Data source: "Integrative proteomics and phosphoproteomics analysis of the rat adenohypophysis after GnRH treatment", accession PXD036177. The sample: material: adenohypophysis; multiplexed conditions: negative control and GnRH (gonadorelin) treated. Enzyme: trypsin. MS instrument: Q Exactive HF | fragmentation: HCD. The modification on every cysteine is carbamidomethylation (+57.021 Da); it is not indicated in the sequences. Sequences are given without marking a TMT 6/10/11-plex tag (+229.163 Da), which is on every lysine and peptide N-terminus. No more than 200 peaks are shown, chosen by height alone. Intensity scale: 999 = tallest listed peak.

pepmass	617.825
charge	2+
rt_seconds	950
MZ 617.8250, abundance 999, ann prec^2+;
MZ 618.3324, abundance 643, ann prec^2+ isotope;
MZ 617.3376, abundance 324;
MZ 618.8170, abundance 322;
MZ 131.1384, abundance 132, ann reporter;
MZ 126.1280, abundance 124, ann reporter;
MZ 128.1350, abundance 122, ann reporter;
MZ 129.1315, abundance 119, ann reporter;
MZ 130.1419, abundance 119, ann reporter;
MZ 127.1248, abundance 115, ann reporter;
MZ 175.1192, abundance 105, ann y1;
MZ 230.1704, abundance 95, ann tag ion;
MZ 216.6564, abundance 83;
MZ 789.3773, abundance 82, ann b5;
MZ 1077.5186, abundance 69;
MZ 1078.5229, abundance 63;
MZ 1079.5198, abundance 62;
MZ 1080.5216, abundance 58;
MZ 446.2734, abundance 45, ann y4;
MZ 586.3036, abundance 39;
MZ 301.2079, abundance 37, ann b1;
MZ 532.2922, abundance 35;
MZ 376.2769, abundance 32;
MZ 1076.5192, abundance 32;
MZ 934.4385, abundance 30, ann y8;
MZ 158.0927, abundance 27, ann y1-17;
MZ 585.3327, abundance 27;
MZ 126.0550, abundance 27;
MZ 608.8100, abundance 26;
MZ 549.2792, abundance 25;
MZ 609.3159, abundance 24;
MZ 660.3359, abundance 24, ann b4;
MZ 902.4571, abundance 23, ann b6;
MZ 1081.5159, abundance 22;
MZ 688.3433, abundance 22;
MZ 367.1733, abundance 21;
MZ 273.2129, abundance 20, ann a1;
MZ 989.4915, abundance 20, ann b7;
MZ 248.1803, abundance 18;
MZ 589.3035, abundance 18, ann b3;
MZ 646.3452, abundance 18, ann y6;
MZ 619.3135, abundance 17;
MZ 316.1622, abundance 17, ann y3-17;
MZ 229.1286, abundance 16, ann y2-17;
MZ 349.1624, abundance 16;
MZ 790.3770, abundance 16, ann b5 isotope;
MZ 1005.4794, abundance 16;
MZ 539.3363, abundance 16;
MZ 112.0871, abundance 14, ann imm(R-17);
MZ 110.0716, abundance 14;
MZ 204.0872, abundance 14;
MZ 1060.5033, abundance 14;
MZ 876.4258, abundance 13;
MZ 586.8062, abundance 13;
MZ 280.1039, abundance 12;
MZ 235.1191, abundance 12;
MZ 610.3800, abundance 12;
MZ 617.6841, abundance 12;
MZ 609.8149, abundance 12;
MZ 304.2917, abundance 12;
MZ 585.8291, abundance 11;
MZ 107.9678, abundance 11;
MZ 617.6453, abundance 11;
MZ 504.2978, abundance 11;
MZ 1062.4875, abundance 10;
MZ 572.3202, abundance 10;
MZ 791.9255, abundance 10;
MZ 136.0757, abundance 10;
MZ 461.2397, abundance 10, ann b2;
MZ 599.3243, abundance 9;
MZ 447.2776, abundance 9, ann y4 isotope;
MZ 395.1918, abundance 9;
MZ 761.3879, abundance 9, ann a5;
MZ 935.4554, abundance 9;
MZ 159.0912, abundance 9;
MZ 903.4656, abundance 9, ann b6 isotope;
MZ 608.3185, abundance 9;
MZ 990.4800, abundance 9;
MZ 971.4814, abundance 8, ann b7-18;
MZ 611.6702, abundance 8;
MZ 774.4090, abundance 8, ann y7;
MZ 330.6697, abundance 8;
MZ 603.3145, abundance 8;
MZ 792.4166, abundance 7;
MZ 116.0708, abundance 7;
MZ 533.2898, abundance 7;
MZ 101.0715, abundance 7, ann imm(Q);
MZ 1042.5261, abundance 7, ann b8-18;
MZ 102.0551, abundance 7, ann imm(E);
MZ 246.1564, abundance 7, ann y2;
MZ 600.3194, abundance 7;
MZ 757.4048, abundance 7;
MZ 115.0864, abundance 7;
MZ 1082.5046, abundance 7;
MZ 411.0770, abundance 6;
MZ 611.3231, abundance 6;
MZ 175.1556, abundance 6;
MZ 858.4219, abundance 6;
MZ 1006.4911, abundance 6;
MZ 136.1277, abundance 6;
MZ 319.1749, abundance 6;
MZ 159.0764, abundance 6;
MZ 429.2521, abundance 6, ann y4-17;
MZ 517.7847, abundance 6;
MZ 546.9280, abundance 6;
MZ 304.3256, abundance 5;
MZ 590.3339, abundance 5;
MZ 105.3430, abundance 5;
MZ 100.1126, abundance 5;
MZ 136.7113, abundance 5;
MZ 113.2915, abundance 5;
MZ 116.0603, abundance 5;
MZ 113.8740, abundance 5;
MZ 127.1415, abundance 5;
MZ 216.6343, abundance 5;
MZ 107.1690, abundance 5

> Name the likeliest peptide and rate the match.
1. ACQAELSAR 99%